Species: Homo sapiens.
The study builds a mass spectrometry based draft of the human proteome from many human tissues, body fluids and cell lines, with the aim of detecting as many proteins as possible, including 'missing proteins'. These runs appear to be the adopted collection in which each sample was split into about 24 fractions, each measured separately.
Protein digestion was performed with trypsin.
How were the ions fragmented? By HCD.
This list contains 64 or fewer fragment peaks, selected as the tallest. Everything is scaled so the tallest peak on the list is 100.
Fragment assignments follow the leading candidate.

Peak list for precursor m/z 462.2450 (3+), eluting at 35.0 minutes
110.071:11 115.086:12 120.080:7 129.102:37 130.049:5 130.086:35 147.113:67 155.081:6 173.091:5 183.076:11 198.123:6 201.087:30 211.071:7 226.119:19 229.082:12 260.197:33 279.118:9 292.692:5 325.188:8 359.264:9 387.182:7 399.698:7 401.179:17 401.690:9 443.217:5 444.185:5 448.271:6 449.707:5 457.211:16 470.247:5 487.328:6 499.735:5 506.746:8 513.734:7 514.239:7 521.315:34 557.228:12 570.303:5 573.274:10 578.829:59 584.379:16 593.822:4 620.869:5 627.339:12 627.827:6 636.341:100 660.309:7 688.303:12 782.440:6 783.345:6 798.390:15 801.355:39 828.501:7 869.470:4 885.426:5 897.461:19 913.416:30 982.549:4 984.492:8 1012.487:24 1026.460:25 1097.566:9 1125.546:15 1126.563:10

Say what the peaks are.
- y1+, 147.113
- y2+, 260.197
- y3+, 359.264
- y4+, 487.328
- y5+, 584.379
- y5++, 292.692
- y7+, 828.501
- y9++, 521.315
- y10++, 578.829
- y11++, 636.341
- b2+, 229.082
- b5+, 557.228
- b5++, 279.118
- b7+, 801.355
- b7++, 401.179
- b8++, 449.707
- b9+, 1026.460
- b9++, 513.734
- b10+, 1125.546
- y1-H2O+, 129.102
- y1-NH3+, 130.086
- y11-H2O++, 627.339
- y11-NH3++, 627.827
- b2-H2O+, 211.071
- b7-H2O+, 783.345
- a2+, 201.087
- internal-PQ-CO, 198.123
- internal-PQ, 226.119
- internal-PQV, 325.188
- internal-DDGR, 444.185
- immonium F, 120.080
- b9++ isotope, 514.239

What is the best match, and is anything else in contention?
(+42.01)-ADDGRPFPQVIK - 99%

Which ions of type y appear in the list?
y1, y2, y3, y4, y5, y7, y9, y10 and y11.

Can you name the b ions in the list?
b2, b5, b7, b8, b9 and b10.

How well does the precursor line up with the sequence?
m/z (calc) = 462.2455; error = -1.1 ppm.